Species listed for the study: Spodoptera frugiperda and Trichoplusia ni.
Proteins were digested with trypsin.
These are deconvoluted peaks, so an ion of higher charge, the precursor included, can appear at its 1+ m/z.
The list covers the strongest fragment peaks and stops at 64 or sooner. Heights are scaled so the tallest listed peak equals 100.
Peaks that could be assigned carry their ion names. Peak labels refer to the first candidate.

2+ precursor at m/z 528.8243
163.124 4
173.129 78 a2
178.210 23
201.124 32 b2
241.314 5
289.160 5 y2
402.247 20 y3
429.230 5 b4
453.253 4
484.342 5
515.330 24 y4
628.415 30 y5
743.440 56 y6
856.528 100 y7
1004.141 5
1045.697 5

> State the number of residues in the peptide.
It contains 9 residues.

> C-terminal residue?
It is arginine (R).

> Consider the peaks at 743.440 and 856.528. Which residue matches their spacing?
The gap is 113.088, which matches leucine or isoleucine (L/I), residue mass 113.084.

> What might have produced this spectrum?
SILDILLNR, 0.99